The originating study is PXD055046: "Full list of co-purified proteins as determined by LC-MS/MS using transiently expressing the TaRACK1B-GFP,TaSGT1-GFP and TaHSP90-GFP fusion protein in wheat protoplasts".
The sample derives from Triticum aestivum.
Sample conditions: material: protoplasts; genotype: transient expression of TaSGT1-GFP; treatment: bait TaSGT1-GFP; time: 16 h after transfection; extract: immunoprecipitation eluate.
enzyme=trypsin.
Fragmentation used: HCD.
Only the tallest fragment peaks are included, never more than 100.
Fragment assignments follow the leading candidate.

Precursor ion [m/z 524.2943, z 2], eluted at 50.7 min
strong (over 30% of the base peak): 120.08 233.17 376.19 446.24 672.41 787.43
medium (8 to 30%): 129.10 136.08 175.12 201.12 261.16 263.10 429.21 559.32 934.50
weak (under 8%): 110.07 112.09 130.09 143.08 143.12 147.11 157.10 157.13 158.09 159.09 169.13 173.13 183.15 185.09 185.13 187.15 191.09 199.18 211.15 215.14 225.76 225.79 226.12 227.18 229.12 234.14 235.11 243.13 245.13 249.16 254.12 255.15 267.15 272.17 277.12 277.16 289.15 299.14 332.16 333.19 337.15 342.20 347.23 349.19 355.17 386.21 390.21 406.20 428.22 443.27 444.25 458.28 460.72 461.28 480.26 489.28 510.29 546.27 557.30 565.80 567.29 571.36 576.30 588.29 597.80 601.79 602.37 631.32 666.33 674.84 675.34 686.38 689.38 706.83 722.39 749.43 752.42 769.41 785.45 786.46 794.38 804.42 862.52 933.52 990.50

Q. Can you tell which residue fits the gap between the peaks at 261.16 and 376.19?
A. The spacing comes out at 115.03. That corresponds to aspartate (D), residue mass 115.03.

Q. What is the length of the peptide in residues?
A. Its length is 9 residues.

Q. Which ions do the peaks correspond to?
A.
175.12 y1
349.19 y3
446.24 y4
559.32 y5
672.41 y6
787.43 y7
934.50 y8
261.16 b2
376.19 b3
489.28 b4
158.09 y1-NH3
245.13 y2-NH3
332.16 y3-NH3
428.22 y4-H2O
429.21 y4-NH3
769.41 y7-H2O
233.17 a2
461.28 a4
157.10 internal-PS-CO
183.15 internal-IP-CO
185.09 internal-PS
199.18 internal-LI-CO
201.12 internal-DL-CO
211.15 internal-IP
227.18 internal-LI
229.12 internal-DL
235.11 internal-FD-CO
263.10 internal-FD
342.20 internal-DLI
112.09 imm(R-NH3)
120.08 imm(F)

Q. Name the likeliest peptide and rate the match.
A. LFDLIPSSR
Est. probability: 99%

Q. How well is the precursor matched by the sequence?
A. Error in ppm: -1.9 (calculated m/z 524.2953).

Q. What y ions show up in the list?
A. y1, y3, y4, y5, y6, y7 and y8.

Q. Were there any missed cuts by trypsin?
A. No, none.